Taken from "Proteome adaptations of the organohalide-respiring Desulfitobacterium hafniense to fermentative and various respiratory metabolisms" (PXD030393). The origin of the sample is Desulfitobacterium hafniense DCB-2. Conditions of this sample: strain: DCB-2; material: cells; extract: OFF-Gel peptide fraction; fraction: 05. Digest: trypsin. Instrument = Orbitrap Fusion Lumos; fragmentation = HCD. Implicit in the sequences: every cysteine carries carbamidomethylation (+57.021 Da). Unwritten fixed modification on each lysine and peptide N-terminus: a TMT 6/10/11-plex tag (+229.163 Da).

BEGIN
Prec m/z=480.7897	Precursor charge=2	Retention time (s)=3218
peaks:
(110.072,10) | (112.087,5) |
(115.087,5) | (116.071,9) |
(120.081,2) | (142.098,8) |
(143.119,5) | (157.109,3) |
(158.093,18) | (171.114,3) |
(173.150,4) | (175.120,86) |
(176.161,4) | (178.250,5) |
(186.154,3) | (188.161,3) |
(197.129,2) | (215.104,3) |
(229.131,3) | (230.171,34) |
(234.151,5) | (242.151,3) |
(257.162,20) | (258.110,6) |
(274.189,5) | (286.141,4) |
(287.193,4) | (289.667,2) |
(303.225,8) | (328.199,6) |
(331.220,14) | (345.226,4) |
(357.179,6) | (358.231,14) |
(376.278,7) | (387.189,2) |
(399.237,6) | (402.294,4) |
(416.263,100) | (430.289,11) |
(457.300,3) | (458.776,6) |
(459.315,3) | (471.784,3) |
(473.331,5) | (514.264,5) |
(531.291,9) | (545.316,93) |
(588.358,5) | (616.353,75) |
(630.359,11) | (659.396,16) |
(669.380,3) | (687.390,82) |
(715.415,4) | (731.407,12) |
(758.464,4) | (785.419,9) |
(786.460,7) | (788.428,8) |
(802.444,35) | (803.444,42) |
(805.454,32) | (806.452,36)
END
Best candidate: TVDAAVR (99%)
Modifications: only the fixed ones; Error: +4.7 ppm; Matched intensity: 70%; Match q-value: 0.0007; From protein: Probable cell division protein WhiA (whiA, B8FXW4); Species: Desulfitobacterium hafniense; Precursor neutral mass: 959.565 Da; Order not shown by the fragments: none
Interpreted peaks: imm R-NH3 112.087; internal-AV-CO 143.119; y1-H2O 157.109; y1-NH3 158.093; internal-AV 171.114; y1 175.120; internal-VD 215.104; intact tag 230.171; internal-AAV 242.151; y2-NH3 257.162; internal-DAA 258.110; y2 274.189; internal-VDA 286.141; a1 303.225; y3-NH3 328.199; b1 331.220; y3 345.226; internal-VDAA 357.179; y4-NH3 399.237; a2 402.294; y4 416.263; b2 430.289; precursor-H2O^2 471.784; y5-NH3 514.264; y5 531.291; b3 545.316; a4 588.358; b4 616.353; y6 630.359; a5 659.396; b5-H2O 669.380; b5 687.390; a6 758.464; b6 786.460